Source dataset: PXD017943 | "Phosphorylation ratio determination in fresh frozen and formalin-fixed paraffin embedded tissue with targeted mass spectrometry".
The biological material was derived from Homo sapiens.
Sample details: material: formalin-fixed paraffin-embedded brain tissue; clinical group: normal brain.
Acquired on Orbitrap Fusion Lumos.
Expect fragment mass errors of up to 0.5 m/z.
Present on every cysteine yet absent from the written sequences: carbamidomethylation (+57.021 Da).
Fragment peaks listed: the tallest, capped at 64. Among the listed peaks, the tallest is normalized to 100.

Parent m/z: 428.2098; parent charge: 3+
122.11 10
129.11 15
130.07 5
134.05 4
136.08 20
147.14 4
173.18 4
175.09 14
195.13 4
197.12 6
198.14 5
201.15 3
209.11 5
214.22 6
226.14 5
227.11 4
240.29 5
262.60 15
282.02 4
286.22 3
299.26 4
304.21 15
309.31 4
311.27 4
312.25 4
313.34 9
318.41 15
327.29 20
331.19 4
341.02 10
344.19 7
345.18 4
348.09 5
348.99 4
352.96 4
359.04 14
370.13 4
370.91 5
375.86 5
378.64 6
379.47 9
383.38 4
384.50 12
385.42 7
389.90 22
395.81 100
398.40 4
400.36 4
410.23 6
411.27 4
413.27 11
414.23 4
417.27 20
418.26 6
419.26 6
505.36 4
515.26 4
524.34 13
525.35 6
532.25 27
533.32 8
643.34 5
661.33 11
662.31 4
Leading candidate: GRLS(ph)KEDIER
Confidence in the match: firm, 99%
Molecular formula: C49H88N17O21P
Mass error: -0.2 ppm
Bond coverage: 6 of 9
Species: Homo sapiens
Stretches of unproven order: G1-R2, L3-K5
Annotated peaks:
y1+: 175.09
y2+: 304.21
y3+: 417.27
y4+: 532.25
y5+: 661.33
y5++: 331.19
b2+: 214.22
b2-NH3+: 197.12
b5-H3PO4+: 524.34
b5-H3PO4++: 262.60
a3+: 299.26
b3+ or b6-H3PO4++: 327.29
prec-H3PO4+++: 395.81
y3+ M+1: 418.26
y4+ M+1: 533.32
y5+ M+1: 662.31